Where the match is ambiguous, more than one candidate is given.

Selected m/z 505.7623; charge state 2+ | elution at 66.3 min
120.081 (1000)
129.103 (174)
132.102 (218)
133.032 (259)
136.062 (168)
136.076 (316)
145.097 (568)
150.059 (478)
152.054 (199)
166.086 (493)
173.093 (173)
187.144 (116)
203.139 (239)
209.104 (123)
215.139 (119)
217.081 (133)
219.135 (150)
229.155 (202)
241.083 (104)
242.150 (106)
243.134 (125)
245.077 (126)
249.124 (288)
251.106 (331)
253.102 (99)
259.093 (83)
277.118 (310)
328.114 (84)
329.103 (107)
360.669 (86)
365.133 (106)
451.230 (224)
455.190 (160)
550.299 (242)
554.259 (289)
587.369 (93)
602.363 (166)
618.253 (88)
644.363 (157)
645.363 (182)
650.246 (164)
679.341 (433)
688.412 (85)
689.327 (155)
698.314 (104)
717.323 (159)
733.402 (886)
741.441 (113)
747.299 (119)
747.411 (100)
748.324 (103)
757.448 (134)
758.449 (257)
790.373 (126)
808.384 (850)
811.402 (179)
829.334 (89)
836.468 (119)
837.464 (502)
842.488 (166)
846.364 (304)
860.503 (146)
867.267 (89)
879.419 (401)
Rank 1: HALEVEEAL
Posterior probability: 99%
Competing matches: none
Mods: none; Elemental formula: C44H71N11O16; Calculated monoisotopic mass: 1009.5080 Da; Intensity explained: 20%; Backbone bonds with an ion: 6 of 8; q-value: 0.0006; Taxon: Homo sapiens; Order taken from the database: H1-A2, L3-E4
What each peak is: 808.384 b7 | 679.341 b6 | 879.419 b8 | 550.299 b5 | 203.139 y2 | 451.230 b4 | 132.102 y1 | 790.373 b7-H2O | 209.104 b2

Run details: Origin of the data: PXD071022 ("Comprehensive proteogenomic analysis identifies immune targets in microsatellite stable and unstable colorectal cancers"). Sample from Homo sapiens. Recorded for this sample: material: primary tumor tissue (rectum); clinical group: rectum adenocarcinoma; extract: HLA class I peptides (W6/32 immunoprecipitation). Protease digestion: not performed. These spectra were measured on Orbitrap Ascend.